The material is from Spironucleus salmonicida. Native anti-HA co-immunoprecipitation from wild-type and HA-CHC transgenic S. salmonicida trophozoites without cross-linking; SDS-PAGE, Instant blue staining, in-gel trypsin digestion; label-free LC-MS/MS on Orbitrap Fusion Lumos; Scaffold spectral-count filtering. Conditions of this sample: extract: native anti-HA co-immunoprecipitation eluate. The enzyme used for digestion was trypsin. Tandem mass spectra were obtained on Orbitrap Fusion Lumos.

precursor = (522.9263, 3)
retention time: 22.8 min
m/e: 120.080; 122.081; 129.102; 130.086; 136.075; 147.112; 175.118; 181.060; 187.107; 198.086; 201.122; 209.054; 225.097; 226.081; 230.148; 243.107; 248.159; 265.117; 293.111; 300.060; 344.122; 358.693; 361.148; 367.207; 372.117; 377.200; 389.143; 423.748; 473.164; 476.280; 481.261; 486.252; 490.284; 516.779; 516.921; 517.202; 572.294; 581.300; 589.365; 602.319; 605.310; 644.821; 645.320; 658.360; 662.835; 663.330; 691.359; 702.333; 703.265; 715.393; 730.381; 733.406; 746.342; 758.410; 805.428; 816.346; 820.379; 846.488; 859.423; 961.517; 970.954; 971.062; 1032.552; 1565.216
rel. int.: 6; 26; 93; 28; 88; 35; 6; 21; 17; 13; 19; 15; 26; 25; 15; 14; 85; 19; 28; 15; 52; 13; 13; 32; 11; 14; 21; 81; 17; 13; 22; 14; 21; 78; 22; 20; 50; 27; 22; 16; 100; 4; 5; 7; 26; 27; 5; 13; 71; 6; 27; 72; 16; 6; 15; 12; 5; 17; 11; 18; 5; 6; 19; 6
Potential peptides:
1) QNYEADIKDLETK | confident, 99%
Precursor neutral mass: 1565.757 Da | Order taken from the database: Q1-N2
What each peak is:
129.102  y1-H2O
130.086  y1-NH3
136.075  imm Y
147.112  y1
225.097  b2-H2O
226.081  b2-NH3
230.148  y2-H2O
243.107  b2
248.159  y2
265.117  int. YE-CO
293.111  int. YE
358.693  y6-NH3^2
367.207  y6^2
377.200  y3
389.143  b3-NH3
423.748  y7^2
481.261  y8^2
486.252  int. KDLE
490.284  y4
516.779  y9^2
516.921  precursor-H2O^3
517.202  b4-H2O
572.294  y10-H2O^2
581.300  y10^2
605.310  y5
662.835  y11^2
663.330  y11^2 isotope
703.265  b6-H2O
715.393  y6-H2O
733.406  y6
816.346  b7-H2O
846.488  y7
961.517  y8
1032.552  y9